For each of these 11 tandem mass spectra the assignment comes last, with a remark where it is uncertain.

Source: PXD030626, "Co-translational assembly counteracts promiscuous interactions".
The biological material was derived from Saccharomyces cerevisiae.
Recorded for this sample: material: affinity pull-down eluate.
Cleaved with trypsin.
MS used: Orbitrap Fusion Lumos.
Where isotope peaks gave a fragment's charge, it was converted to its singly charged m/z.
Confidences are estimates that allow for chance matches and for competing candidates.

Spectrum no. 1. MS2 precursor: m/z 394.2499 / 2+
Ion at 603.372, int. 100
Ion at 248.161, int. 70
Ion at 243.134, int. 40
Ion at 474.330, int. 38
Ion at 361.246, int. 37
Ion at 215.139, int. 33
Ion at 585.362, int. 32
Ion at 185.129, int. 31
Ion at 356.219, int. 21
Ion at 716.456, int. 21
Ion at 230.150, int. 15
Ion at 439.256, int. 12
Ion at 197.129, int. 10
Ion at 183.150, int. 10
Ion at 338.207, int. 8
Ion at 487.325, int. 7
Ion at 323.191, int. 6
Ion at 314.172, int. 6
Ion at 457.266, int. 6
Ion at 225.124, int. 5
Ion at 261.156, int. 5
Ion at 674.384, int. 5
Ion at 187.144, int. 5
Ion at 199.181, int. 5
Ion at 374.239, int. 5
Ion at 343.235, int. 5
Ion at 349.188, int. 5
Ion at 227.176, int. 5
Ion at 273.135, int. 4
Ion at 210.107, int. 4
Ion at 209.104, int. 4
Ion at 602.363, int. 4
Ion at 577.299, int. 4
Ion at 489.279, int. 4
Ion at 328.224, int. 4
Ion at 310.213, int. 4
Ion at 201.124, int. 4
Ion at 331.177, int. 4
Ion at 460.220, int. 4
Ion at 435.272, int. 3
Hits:
- ALELLTK | 90%
Matched peaks:
Ion at 603.372, int. 100 (y5)
Ion at 248.161, int. 70 (y2)
Ion at 243.134, int. 40 (internal LE)
Ion at 474.330, int. 38 (y4)
Ion at 361.246, int. 37 (y3)
Ion at 215.139, int. 33 (internal LT)
Ion at 585.362, int. 32 (y5-18)
Ion at 185.129, int. 31 (b2)
Ion at 356.219, int. 21 (internal LEL)
Ion at 716.456, int. 21 (y6)
Ion at 230.150, int. 15 (y2-18)
Ion at 439.256, int. 12 (none)
Ion at 197.129, int. 10 (internal LT-18)
Ion at 183.150, int. 10 (none)
Ion at 338.207, int. 8 (internal LEL-18)
Ion at 487.325, int. 7 (none)
Ion at 323.191, int. 6 (none)
Ion at 314.172, int. 6 (b3)
Ion at 457.266, int. 6 (internal ELLT)
Ion at 225.124, int. 5 (internal LE-18)
Ion at 261.156, int. 5 (none)
Ion at 674.384, int. 5 (none)
Ion at 187.144, int. 5 (internal LT-28)
Ion at 199.181, int. 5 (internal LL-28)
Ion at 374.239, int. 5 (none)
Ion at 343.235, int. 5 (y3-18)
Ion at 349.188, int. 5 (none)
Ion at 227.176, int. 5 (internal LL)
Ion at 273.135, int. 4 (none)
Ion at 210.107, int. 4 (none)
Ion at 209.104, int. 4 (none)
Ion at 602.363, int. 4 (none)
Ion at 577.299, int. 4 (none)
Ion at 489.279, int. 4 (none)
Ion at 328.224, int. 4 (internal LLT)
Ion at 310.213, int. 4 (internal LLT-18)
Ion at 201.124, int. 4 (none)
Ion at 331.177, int. 4 (none)
Ion at 460.220, int. 4 (none)
Ion at 435.272, int. 3 (none)

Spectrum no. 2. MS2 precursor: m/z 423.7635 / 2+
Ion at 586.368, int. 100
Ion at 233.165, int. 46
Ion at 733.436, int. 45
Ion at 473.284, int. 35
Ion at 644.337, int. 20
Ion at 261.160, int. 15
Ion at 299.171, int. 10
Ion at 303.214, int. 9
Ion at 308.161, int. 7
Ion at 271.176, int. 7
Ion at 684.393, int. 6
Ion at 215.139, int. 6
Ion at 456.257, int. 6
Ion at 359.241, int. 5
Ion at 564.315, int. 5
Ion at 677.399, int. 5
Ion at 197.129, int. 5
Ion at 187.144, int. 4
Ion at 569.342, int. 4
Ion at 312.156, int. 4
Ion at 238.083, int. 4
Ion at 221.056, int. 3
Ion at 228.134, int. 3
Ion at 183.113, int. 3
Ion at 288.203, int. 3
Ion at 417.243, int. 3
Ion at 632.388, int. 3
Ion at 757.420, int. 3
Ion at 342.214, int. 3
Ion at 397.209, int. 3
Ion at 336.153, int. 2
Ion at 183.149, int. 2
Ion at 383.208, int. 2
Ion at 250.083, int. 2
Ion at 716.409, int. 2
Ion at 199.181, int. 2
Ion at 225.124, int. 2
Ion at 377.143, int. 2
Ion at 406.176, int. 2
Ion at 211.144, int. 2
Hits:
- LFLNAIR | 95%
Matched peaks:
Ion at 586.368, int. 100 (y5)
Ion at 233.165, int. 46 (a2)
Ion at 733.436, int. 45 (y6)
Ion at 473.284, int. 35 (y4)
Ion at 644.337, int. 20 (none)
Ion at 261.160, int. 15 (b2)
Ion at 299.171, int. 10 (internal LNA)
Ion at 303.214, int. 9 (none)
Ion at 308.161, int. 7 (none)
Ion at 271.176, int. 7 (y2-17)
Ion at 684.393, int. 6 (none)
Ion at 215.139, int. 6 (none)
Ion at 456.257, int. 6 (y4-17)
Ion at 359.241, int. 5 (y3)
Ion at 564.315, int. 5 (none)
Ion at 677.399, int. 5 (none)
Ion at 197.129, int. 5 (none)
Ion at 187.144, int. 4 (none)
Ion at 569.342, int. 4 (y5-17)
Ion at 312.156, int. 4 (none)
Ion at 238.083, int. 4 (none)
Ion at 221.056, int. 3 (none)
Ion at 228.134, int. 3 (internal LN)
Ion at 183.113, int. 3 (none)
Ion at 288.203, int. 3 (y2)
Ion at 417.243, int. 3 (none)
Ion at 632.388, int. 3 (none)
Ion at 757.420, int. 3 (none)
Ion at 342.214, int. 3 (y3-17)
Ion at 397.209, int. 3 (none)
Ion at 336.153, int. 2 (none)
Ion at 183.149, int. 2 (none)
Ion at 383.208, int. 2 (none)
Ion at 250.083, int. 2 (none)
Ion at 716.409, int. 2 (y6-17)
Ion at 199.181, int. 2 (none)
Ion at 225.124, int. 2 (none)
Ion at 377.143, int. 2 (none)
Ion at 406.176, int. 2 (none)
Ion at 211.144, int. 2 (none)

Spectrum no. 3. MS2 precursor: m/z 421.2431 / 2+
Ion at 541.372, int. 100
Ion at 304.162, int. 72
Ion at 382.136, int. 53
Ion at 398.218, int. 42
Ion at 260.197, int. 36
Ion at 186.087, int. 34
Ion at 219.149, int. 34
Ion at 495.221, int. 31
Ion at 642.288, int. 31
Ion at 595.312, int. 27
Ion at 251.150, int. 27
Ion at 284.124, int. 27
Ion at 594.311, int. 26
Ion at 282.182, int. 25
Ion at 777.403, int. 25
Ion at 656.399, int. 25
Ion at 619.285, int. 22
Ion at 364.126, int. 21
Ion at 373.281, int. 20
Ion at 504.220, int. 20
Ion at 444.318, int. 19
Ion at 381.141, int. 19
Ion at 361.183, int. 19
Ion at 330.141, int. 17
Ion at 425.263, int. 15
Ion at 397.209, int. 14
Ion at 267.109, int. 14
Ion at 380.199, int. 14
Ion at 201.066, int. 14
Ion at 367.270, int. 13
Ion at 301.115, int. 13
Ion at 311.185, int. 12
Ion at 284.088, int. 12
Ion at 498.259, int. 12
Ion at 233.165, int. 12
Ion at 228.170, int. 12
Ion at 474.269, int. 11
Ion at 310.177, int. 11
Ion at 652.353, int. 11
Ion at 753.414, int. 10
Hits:
- ANDPALLK | 95%
Matched peaks:
Ion at 541.372, int. 100 (y5)
Ion at 304.162, int. 72 (none)
Ion at 382.136, int. 53 (none)
Ion at 398.218, int. 42 (none)
Ion at 260.197, int. 36 (y2)
Ion at 186.087, int. 34 (b2)
Ion at 219.149, int. 34 (none)
Ion at 495.221, int. 31 (none)
Ion at 642.288, int. 31 (none)
Ion at 595.312, int. 27 (none)
Ion at 251.150, int. 27 (none)
Ion at 284.124, int. 27 (internal DPA)
Ion at 594.311, int. 26 (none)
Ion at 282.182, int. 25 (internal PAL)
Ion at 777.403, int. 25 (none)
Ion at 656.399, int. 25 (y6)
Ion at 619.285, int. 22 (none)
Ion at 364.126, int. 21 (none)
Ion at 373.281, int. 20 (y3)
Ion at 504.220, int. 20 (none)
Ion at 444.318, int. 19 (y4)
Ion at 381.141, int. 19 (b4-17)
Ion at 361.183, int. 19 (none)
Ion at 330.141, int. 17 (none)
Ion at 425.263, int. 15 (none)
Ion at 397.209, int. 14 (internal DPAL)
Ion at 267.109, int. 14 (none)
Ion at 380.199, int. 14 (none)
Ion at 201.066, int. 14 (none)
Ion at 367.270, int. 13 (none)
Ion at 301.115, int. 13 (b3)
Ion at 311.185, int. 12 (none)
Ion at 284.088, int. 12 (b3-17)
Ion at 498.259, int. 12 (none)
Ion at 233.165, int. 12 (none)
Ion at 228.170, int. 12 (none)
Ion at 474.269, int. 11 (none)
Ion at 310.177, int. 11 (none)
Ion at 652.353, int. 11 (none)
Ion at 753.414, int. 10 (y7-17)

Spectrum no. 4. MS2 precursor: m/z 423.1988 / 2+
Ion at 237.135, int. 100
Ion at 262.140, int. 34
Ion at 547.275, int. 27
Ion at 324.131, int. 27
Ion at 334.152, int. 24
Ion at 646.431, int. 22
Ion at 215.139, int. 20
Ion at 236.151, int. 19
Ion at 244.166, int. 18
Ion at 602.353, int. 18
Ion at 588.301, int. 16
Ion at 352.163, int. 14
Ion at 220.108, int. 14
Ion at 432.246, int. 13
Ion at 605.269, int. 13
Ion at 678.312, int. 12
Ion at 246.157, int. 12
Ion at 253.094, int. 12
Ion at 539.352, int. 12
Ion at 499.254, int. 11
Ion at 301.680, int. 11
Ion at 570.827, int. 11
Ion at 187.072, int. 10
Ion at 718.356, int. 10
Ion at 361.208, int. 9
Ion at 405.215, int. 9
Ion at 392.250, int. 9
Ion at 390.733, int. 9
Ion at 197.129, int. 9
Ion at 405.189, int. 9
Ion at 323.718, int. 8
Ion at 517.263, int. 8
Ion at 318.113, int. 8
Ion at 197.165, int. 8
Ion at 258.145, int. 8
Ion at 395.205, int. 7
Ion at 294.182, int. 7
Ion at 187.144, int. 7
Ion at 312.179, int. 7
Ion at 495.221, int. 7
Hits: no reliable match

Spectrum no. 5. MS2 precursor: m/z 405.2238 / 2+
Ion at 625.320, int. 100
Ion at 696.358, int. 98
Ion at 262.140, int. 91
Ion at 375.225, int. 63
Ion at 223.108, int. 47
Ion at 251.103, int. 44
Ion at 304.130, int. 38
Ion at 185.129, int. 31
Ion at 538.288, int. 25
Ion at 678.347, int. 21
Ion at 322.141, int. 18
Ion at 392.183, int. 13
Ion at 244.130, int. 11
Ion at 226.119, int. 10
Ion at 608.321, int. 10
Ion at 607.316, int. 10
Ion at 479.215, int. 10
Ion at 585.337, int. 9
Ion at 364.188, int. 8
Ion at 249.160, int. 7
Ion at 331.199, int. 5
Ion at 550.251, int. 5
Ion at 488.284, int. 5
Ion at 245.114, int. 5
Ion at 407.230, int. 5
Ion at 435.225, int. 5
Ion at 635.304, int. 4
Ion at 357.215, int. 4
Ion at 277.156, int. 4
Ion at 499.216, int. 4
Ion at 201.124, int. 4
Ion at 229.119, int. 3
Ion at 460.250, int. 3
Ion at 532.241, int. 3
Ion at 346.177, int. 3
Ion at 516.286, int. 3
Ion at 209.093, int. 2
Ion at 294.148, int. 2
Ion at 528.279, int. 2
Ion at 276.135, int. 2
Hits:
- LASYLDK | 95%
Matched peaks:
Ion at 625.320, int. 100 (y5)
Ion at 696.358, int. 98 (y6)
Ion at 262.140, int. 91 (y2)
Ion at 375.225, int. 63 (y3)
Ion at 223.108, int. 47 (internal SY-28)
Ion at 251.103, int. 44 (internal SY)
Ion at 304.130, int. 38 (internal ASY-18)
Ion at 185.129, int. 31 (b2)
Ion at 538.288, int. 25 (y4)
Ion at 678.347, int. 21 (y6-18)
Ion at 322.141, int. 18 (internal ASY)
Ion at 392.183, int. 13 (internal YLD)
Ion at 244.130, int. 11 (y2-18)
Ion at 226.119, int. 10 (none)
Ion at 608.321, int. 10 (none)
Ion at 607.316, int. 10 (y5-18)
Ion at 479.215, int. 10 (internal SYLD)
Ion at 585.337, int. 9 (none)
Ion at 364.188, int. 8 (internal SYL)
Ion at 249.160, int. 7 (internal YL-28)
Ion at 331.199, int. 5 (none)
Ion at 550.251, int. 5 (none)
Ion at 488.284, int. 5 (none)
Ion at 245.114, int. 5 (y2-17)
Ion at 407.230, int. 5 (a4)
Ion at 435.225, int. 5 (b4)
Ion at 635.304, int. 4 (none)
Ion at 357.215, int. 4 (y3-18)
Ion at 277.156, int. 4 (internal YL)
Ion at 499.216, int. 4 (none)
Ion at 201.124, int. 4 (internal LD-28)
Ion at 229.119, int. 3 (internal LD)
Ion at 460.250, int. 3 (none)
Ion at 532.241, int. 3 (none)
Ion at 346.177, int. 3 (internal SYL-18)
Ion at 516.286, int. 3 (none)
Ion at 209.093, int. 2 (none)
Ion at 294.148, int. 2 (none)
Ion at 528.279, int. 2 (none)
Ion at 276.135, int. 2 (none)

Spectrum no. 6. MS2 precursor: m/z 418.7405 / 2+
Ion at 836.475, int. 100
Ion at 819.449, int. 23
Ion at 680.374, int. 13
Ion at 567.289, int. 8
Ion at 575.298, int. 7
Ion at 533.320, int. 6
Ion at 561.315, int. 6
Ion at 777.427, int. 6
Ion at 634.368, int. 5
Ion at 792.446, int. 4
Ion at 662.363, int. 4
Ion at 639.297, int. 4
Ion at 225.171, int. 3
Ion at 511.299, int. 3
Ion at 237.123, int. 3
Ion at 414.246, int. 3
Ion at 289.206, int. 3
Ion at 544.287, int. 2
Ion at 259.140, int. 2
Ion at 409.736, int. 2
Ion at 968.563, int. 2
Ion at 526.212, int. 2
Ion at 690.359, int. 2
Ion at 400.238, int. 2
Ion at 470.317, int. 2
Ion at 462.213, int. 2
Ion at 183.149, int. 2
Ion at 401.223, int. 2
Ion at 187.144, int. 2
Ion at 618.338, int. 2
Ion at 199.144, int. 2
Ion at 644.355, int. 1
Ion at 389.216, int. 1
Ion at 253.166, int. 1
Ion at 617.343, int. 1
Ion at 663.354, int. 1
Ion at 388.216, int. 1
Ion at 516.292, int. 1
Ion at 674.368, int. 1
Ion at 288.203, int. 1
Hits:
- RLGSFTR | 95%
Matched peaks:
Ion at 836.475, int. 100 (precursor)
Ion at 819.449, int. 23 (none)
Ion at 680.374, int. 13 (y6)
Ion at 567.289, int. 8 (y5)
Ion at 575.298, int. 7 (none)
Ion at 533.320, int. 6 (a5)
Ion at 561.315, int. 6 (b5)
Ion at 777.427, int. 6 (none)
Ion at 634.368, int. 5 (a6)
Ion at 792.446, int. 4 (none)
Ion at 662.363, int. 4 (b6)
Ion at 639.297, int. 4 (none)
Ion at 225.171, int. 3 (none)
Ion at 511.299, int. 3 (none)
Ion at 237.123, int. 3 (none)
Ion at 414.246, int. 3 (b4)
Ion at 289.206, int. 3 (none)
Ion at 544.287, int. 2 (b5-17)
Ion at 259.140, int. 2 (y2-17)
Ion at 409.736, int. 2 (precursor-18^2)
Ion at 968.563, int. 2 (none)
Ion at 526.212, int. 2 (none)
Ion at 690.359, int. 2 (none)
Ion at 400.238, int. 2 (none)
Ion at 470.317, int. 2 (none)
Ion at 462.213, int. 2 (none)
Ion at 183.149, int. 2 (none)
Ion at 401.223, int. 2 (none)
Ion at 187.144, int. 2 (none)
Ion at 618.338, int. 2 (none)
Ion at 199.144, int. 2 (none)
Ion at 644.355, int. 1 (b6-18)
Ion at 389.216, int. 1 (none)
Ion at 253.166, int. 1 (b2-17)
Ion at 617.343, int. 1 (none)
Ion at 663.354, int. 1 (none)
Ion at 388.216, int. 1 (none)
Ion at 516.292, int. 1 (none)
Ion at 674.368, int. 1 (none)
Ion at 288.203, int. 1 (none)

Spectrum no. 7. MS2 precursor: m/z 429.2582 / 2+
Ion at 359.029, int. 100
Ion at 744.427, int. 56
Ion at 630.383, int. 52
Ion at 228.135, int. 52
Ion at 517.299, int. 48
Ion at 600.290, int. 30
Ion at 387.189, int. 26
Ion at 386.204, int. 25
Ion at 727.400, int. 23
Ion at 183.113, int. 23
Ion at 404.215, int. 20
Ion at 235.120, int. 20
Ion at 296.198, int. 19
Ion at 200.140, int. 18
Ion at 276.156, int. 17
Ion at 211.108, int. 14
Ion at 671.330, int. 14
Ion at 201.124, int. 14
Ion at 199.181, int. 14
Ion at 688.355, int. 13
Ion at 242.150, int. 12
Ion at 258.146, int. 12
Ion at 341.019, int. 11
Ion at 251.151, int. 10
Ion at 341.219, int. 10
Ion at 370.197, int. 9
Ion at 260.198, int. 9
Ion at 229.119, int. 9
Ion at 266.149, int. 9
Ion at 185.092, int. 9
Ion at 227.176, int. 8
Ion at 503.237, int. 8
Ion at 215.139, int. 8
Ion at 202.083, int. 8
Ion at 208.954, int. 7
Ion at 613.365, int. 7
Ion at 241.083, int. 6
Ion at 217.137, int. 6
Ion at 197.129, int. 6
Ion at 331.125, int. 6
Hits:
- LNILQEK | 95%
Matched peaks:
Ion at 359.029, int. 100 (none)
Ion at 744.427, int. 56 (y6)
Ion at 630.383, int. 52 (y5)
Ion at 228.135, int. 52 (b2)
Ion at 517.299, int. 48 (y4)
Ion at 600.290, int. 30 (none)
Ion at 387.189, int. 26 (y3-17)
Ion at 386.204, int. 25 (y3-18)
Ion at 727.400, int. 23 (y6-17)
Ion at 183.113, int. 23 (none)
Ion at 404.215, int. 20 (y3)
Ion at 235.120, int. 20 (none)
Ion at 296.198, int. 19 (none)
Ion at 200.140, int. 18 (a2)
Ion at 276.156, int. 17 (y2)
Ion at 211.108, int. 14 (b2-17)
Ion at 671.330, int. 14 (none)
Ion at 201.124, int. 14 (none)
Ion at 199.181, int. 14 (internal IL-28)
Ion at 688.355, int. 13 (none)
Ion at 242.150, int. 12 (internal LQ)
Ion at 258.146, int. 12 (y2-18)
Ion at 341.019, int. 11 (none)
Ion at 251.151, int. 10 (none)
Ion at 341.219, int. 10 (b3)
Ion at 370.197, int. 9 (none)
Ion at 260.198, int. 9 (none)
Ion at 229.119, int. 9 (none)
Ion at 266.149, int. 9 (none)
Ion at 185.092, int. 9 (none)
Ion at 227.176, int. 8 (internal IL)
Ion at 503.237, int. 8 (none)
Ion at 215.139, int. 8 (none)
Ion at 202.083, int. 8 (none)
Ion at 208.954, int. 7 (none)
Ion at 613.365, int. 7 (none)
Ion at 241.083, int. 6 (none)
Ion at 217.137, int. 6 (none)
Ion at 197.129, int. 6 (none)
Ion at 331.125, int. 6 (none)

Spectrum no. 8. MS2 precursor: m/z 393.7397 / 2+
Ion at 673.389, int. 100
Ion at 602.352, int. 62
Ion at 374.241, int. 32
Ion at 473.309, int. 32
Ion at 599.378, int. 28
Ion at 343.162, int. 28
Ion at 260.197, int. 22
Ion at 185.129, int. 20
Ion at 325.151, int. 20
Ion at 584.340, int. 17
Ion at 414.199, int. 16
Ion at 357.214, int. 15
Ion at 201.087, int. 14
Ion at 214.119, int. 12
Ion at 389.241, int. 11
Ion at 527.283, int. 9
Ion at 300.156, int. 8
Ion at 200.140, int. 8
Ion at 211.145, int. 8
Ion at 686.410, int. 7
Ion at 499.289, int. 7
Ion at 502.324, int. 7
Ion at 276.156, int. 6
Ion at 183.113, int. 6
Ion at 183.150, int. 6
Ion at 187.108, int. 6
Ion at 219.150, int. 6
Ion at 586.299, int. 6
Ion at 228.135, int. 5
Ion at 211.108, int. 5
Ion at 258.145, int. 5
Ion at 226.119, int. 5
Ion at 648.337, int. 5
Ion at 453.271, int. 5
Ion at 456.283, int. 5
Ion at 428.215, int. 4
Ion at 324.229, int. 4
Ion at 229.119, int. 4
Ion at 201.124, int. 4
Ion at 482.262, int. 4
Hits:
- LAEVNLK | 90%
Matched peaks:
Ion at 673.389, int. 100 (y6)
Ion at 602.352, int. 62 (y5)
Ion at 374.241, int. 32 (y3)
Ion at 473.309, int. 32 (y4)
Ion at 599.378, int. 28 (none)
Ion at 343.162, int. 28 (internal EVN)
Ion at 260.197, int. 22 (y2)
Ion at 185.129, int. 20 (b2)
Ion at 325.151, int. 20 (internal EVN-18)
Ion at 584.340, int. 17 (y5-18)
Ion at 414.199, int. 16 (internal AEVN)
Ion at 357.214, int. 15 (y3-17)
Ion at 201.087, int. 14 (internal AE)
Ion at 214.119, int. 12 (internal VN)
Ion at 389.241, int. 11 (none)
Ion at 527.283, int. 9 (b5)
Ion at 300.156, int. 8 (internal AEV)
Ion at 200.140, int. 8 (internal NL-28)
Ion at 211.145, int. 8 (none)
Ion at 686.410, int. 7 (none)
Ion at 499.289, int. 7 (a5)
Ion at 502.324, int. 7 (none)
Ion at 276.156, int. 6 (none)
Ion at 183.113, int. 6 (none)
Ion at 183.150, int. 6 (none)
Ion at 187.108, int. 6 (none)
Ion at 219.150, int. 6 (none)
Ion at 586.299, int. 6 (none)
Ion at 228.135, int. 5 (internal NL)
Ion at 211.108, int. 5 (internal EV-18)
Ion at 258.145, int. 5 (none)
Ion at 226.119, int. 5 (none)
Ion at 648.337, int. 5 (none)
Ion at 453.271, int. 5 (none)
Ion at 456.283, int. 5 (y4-17)
Ion at 428.215, int. 4 (none)
Ion at 324.229, int. 4 (none)
Ion at 229.119, int. 4 (internal EV)
Ion at 201.124, int. 4 (internal EV-28)
Ion at 482.262, int. 4 (none)

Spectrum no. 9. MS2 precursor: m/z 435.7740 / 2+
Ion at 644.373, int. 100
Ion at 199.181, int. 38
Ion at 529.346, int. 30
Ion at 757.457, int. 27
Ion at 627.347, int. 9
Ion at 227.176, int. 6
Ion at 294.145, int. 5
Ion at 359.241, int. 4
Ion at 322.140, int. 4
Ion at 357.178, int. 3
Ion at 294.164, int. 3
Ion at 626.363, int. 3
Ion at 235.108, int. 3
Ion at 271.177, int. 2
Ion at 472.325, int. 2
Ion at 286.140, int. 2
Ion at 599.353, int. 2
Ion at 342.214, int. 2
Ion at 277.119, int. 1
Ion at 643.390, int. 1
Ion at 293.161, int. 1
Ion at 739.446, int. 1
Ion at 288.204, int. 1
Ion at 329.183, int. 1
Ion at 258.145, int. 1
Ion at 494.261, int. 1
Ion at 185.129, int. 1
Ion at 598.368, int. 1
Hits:
- LLDQLLR | 40%
- LLDQILR | 40%
Leucine and isoleucine cannot be told apart here.
Matched peaks under the best match:
Ion at 644.373, int. 100 (y5)
Ion at 199.181, int. 38 (a2)
Ion at 529.346, int. 30 (y4)
Ion at 757.457, int. 27 (y6)
Ion at 627.347, int. 9 (y5-17)
Ion at 227.176, int. 6 (b2)
Ion at 294.145, int. 5 (none)
Ion at 359.241, int. 4 (none)
Ion at 322.140, int. 4 (none)
Ion at 357.178, int. 3 (internal LDQ)
Ion at 294.164, int. 3 (none)
Ion at 626.363, int. 3 (y5-18)
Ion at 235.108, int. 3 (none)
Ion at 271.177, int. 2 (y2-17)
Ion at 472.325, int. 2 (none)
Ion at 286.140, int. 2 (none)
Ion at 599.353, int. 2 (none)
Ion at 342.214, int. 2 (none)
Ion at 277.119, int. 1 (none)
Ion at 643.390, int. 1 (none)
Ion at 293.161, int. 1 (none)
Ion at 739.446, int. 1 (y6-18)
Ion at 288.204, int. 1 (y2)
Ion at 329.183, int. 1 (none)
Ion at 258.145, int. 1 (none)
Ion at 494.261, int. 1 (none)
Ion at 185.129, int. 1 (none)
Ion at 598.368, int. 1 (none)

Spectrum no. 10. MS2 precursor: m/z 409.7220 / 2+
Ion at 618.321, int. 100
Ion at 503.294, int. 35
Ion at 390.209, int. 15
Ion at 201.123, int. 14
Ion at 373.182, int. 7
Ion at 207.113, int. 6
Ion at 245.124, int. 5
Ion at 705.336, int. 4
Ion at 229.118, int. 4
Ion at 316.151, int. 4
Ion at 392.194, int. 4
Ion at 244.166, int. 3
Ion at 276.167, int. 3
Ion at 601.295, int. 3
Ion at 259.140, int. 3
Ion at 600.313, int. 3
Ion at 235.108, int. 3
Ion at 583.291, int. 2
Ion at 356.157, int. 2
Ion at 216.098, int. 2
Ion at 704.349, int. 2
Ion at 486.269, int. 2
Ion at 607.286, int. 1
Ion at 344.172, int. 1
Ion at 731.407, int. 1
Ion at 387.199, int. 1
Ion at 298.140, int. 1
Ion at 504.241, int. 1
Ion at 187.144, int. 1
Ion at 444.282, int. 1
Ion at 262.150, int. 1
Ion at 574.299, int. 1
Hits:
- SLDLNTR | 95%
Matched peaks:
Ion at 618.321, int. 100 (y5)
Ion at 503.294, int. 35 (y4)
Ion at 390.209, int. 15 (y3)
Ion at 201.123, int. 14 (b2)
Ion at 373.182, int. 7 (y3-17)
Ion at 207.113, int. 6 (none)
Ion at 245.124, int. 5 (none)
Ion at 705.336, int. 4 (none)
Ion at 229.118, int. 4 (internal LD)
Ion at 316.151, int. 4 (b3)
Ion at 392.194, int. 4 (none)
Ion at 244.166, int. 3 (none)
Ion at 276.167, int. 3 (y2)
Ion at 601.295, int. 3 (y5-17)
Ion at 259.140, int. 3 (y2-17)
Ion at 600.313, int. 3 (y5-18)
Ion at 235.108, int. 3 (none)
Ion at 583.291, int. 2 (none)
Ion at 356.157, int. 2 (none)
Ion at 216.098, int. 2 (internal NT)
Ion at 704.349, int. 2 (none)
Ion at 486.269, int. 2 (y4-17)
Ion at 607.286, int. 1 (none)
Ion at 344.172, int. 1 (none)
Ion at 731.407, int. 1 (y6)
Ion at 387.199, int. 1 (none)
Ion at 298.140, int. 1 (b3-18)
Ion at 504.241, int. 1 (none)
Ion at 187.144, int. 1 (none)
Ion at 444.282, int. 1 (none)
Ion at 262.150, int. 1 (none)
Ion at 574.299, int. 1 (none)

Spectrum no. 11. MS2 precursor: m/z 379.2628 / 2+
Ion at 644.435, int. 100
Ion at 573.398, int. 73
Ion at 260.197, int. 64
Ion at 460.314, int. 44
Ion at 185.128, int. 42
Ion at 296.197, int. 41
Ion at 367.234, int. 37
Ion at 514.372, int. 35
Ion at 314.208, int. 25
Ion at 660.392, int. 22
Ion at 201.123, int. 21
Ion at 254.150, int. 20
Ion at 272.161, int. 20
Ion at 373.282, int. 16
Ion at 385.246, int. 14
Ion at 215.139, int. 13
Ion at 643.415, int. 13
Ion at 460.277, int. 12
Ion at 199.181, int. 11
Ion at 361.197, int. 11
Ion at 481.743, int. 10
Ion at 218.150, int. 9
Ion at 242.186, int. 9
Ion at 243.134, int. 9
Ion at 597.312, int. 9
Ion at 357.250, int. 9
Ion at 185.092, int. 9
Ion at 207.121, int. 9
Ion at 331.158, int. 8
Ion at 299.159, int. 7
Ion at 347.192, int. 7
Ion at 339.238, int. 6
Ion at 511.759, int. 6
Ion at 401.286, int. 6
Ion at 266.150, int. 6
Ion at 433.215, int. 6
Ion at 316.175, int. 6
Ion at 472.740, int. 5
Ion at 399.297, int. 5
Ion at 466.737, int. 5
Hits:
- IAISLLK | 60%
- LALSILK | 25%
Leucine and isoleucine cannot be told apart here.
Matched peaks under the best match:
Ion at 644.435, int. 100 (y6)
Ion at 573.398, int. 73 (y5)
Ion at 260.197, int. 64 (y2)
Ion at 460.314, int. 44 (y4)
Ion at 185.128, int. 42 (b2)
Ion at 296.197, int. 41 (none)
Ion at 367.234, int. 37 (b4-18)
Ion at 514.372, int. 35 (none)
Ion at 314.208, int. 25 (y6-17^2)
Ion at 660.392, int. 22 (none)
Ion at 201.123, int. 21 (internal IS)
Ion at 254.150, int. 20 (internal AIS-18)
Ion at 272.161, int. 20 (internal AIS)
Ion at 373.282, int. 16 (y3)
Ion at 385.246, int. 14 (b4)
Ion at 215.139, int. 13 (none)
Ion at 643.415, int. 13 (none)
Ion at 460.277, int. 12 (none)
Ion at 199.181, int. 11 (none)
Ion at 361.197, int. 11 (none)
Ion at 481.743, int. 10 (none)
Ion at 218.150, int. 9 (none)
Ion at 242.186, int. 9 (y2-18)
Ion at 243.134, int. 9 (none)
Ion at 597.312, int. 9 (none)
Ion at 357.250, int. 9 (a4)
Ion at 185.092, int. 9 (none)
Ion at 207.121, int. 9 (none)
Ion at 331.158, int. 8 (none)
Ion at 299.159, int. 7 (none)
Ion at 347.192, int. 7 (none)
Ion at 339.238, int. 6 (none)
Ion at 511.759, int. 6 (none)
Ion at 401.286, int. 6 (none)
Ion at 266.150, int. 6 (none)
Ion at 433.215, int. 6 (none)
Ion at 316.175, int. 6 (none)
Ion at 472.740, int. 5 (none)
Ion at 399.297, int. 5 (none)
Ion at 466.737, int. 5 (none)